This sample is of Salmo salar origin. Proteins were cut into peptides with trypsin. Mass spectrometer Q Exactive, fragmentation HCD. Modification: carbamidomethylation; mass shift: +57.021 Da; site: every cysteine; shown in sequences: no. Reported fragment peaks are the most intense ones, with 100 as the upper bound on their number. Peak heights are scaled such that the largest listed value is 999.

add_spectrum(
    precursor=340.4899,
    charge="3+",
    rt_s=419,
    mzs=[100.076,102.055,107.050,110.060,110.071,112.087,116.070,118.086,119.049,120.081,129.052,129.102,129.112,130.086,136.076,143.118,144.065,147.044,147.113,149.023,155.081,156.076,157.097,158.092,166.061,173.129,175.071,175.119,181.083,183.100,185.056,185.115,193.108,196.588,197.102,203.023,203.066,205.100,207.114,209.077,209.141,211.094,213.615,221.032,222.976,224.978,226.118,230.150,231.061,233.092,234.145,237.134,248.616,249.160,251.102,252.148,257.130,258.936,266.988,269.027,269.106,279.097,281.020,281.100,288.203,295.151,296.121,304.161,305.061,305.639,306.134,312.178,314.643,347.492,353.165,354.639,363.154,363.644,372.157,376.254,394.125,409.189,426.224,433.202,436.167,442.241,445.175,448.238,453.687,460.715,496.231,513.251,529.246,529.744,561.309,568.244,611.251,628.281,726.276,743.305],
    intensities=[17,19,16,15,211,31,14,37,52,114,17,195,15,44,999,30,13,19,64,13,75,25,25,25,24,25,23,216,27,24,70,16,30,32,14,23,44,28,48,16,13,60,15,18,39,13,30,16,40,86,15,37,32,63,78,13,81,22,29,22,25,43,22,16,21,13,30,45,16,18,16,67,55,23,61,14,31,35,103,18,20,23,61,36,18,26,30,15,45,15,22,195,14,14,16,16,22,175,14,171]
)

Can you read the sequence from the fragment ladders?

Neutral precursor mass: 1018.448 Da, from m/z 340.4899 at charge 3+.

y ions read from the C-terminal end; the starting point is water plus a proton (19.018):
y1 175.119: +156.101 = R
y2 312.178: +137.059 = H
y3 426.224: +114.046 = N
y4 513.251: +87.027 = S
y5 628.281: +115.030 = D
y6 743.305: +115.024 = D
Beyond the last y ion, up to the whole peptide (MH+): 276.15 = tentatively L/I + Y, order unknown

Together the steps give {276.15}DDSNHR, with each open stretch written as its mass.

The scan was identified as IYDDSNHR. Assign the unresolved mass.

The gap of 276.15 is IY, calculated 276.147.
Calculated mass 1018.447 Da; observed 1018.448 Da.

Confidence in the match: 99%
Ions assigned:
| m/z | ion |
|---|---|
| 110.071 | imm. H |
| 112.087 | imm. R-NH3 |
| 129.112 | imm. R |
| 136.076 | imm. Y |
| 158.092 | y1-NH3 |
| 175.071 | internal-DS-CO |
| 175.119 | y1 |
| 185.056 | internal-DS-H2O |
| 203.066 | internal-DS |
| 205.100 | y3-NH3(2+) |
| 213.615 | y3(2+) |
| 231.061 | internal-DD |
| 248.616 | y4-NH3(2+) |
| 249.160 | a2 |
| 251.102 | internal-YD-CO |
| 257.130 | y4(2+) |
| 279.097 | internal-YD |
| 295.151 | y2-NH3 |
| 305.639 | y5-H2O(2+) |
| 306.134 | y5-NH3(2+) |
| 312.178 | y2 |
| 314.643 | y5(2+) |
| 363.154 | y6-H2O(2+) |
| 363.644 | y6-NH3(2+) |
| 372.157 | y6(2+) |
| 394.125 | internal-YDD |
| 409.189 | y3-NH3 |
| 426.224 | y3 |
| 445.175 | y7-NH3(2+) |
| 453.687 | y7(2+) |
| 496.231 | y4-NH3 |
| 513.251 | y4 |
| 611.251 | y5-NH3 |
| 628.281 | y5 |
| 726.276 | y6-NH3 |
| 743.305 | y6 |